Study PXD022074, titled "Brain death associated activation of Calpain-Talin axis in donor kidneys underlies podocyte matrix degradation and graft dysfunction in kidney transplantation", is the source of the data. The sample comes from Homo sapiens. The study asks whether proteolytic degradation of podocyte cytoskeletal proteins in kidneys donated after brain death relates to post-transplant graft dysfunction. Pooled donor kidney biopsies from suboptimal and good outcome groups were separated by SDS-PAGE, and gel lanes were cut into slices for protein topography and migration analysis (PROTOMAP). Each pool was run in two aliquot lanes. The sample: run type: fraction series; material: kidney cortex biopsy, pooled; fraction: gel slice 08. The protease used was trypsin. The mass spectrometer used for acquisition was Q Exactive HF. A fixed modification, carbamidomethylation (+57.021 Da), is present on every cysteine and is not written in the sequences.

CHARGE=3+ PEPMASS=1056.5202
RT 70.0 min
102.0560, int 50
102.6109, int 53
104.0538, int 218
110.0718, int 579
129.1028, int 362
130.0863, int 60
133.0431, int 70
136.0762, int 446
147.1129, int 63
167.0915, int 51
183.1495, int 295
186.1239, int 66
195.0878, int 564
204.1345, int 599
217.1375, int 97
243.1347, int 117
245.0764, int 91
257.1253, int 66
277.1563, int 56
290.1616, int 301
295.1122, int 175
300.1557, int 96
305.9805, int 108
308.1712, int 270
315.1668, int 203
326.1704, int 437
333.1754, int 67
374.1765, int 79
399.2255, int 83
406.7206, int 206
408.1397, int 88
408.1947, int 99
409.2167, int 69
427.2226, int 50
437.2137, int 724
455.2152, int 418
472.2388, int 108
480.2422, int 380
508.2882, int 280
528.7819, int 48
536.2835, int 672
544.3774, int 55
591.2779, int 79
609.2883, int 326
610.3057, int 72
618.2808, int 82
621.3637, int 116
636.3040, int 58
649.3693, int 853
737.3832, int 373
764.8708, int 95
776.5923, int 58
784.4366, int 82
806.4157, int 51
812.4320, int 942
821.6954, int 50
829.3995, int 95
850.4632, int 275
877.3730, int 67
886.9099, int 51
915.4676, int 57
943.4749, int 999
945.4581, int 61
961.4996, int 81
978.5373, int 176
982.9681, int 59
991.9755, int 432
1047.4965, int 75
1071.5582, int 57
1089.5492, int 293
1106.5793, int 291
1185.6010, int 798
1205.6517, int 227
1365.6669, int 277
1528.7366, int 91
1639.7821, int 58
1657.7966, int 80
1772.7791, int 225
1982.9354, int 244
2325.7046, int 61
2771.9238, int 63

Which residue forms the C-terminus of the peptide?
Lysine, symbol K.

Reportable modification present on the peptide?
No modifications to list.

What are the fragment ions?
147.1129 y1 | 204.1345 y2 | 333.1754 y3 | 167.0915 y3²⁺ | 480.2422 y4 | 609.2883 y5 | 737.3832 y6 | 850.4632 y7 | 978.5373 y8 | 1106.5793 y9 | 1205.6517 y10 | 1365.6669 y11 | 1528.7366 y12 | 764.8708 y12²⁺ | 1657.7966 y13 | 829.3995 y13²⁺ | 886.9099 y14²⁺ | 1982.9354 y16 | 991.9755 y16²⁺ | 195.0878 b2 | 308.1712 b3 | 437.2137 b4 | 536.2835 b5 | 649.3693 b6 | 812.4320 b7 | 406.7206 b7²⁺ | 943.4749 b8 | 472.2388 b8²⁺ | 528.7819 b9²⁺ | 1185.6010 b10 | 1639.7821 b14 | 129.1028 y1-H2O | 130.0863 y1-NH3 | 186.1239 y2-H2O | 315.1668 y3-H2O | 591.2779 y5-H2O | 961.4996 y8-NH3 | 1089.5492 y9-NH3 | 982.9681 y16-H2O²⁺ | 1047.4965 y17-H2O²⁺ | 290.1616 b3-H2O | 409.2167 a4 | 508.2882 a5 | 784.4366 a7 | 243.1347 internal LE | 245.0764 internal DE | 257.1253 internal QQ | 277.1563 internal IY | 295.1122 internal YM | 300.1557 internal GLE | 326.1704 internal PID | 374.1765 internal MIE | 399.2255 internal GLEV | 408.1397 internal DEY | 408.1947 internal IYM | 455.2152 internal EPID | 618.2808 internal PIDEY | 102.0560 imm E | 104.0538 imm M | 110.0718 imm H | 133.0431 imm C(cam) | 136.0762 imm Y

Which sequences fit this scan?
HGLEVIYMIEPIDEYCVQQLKEFEGK (99%)

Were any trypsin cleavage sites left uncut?
No cut occurred after K21, so the count is 1.

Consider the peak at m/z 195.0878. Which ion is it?
It is b2 at m/z 195.0878: the first 2 residues (HG), charge 1+.

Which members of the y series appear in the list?
y1, y2, y3, y4, y5, y6, y7, y8, y9, y10, y11, y12, y13, y14 and y16.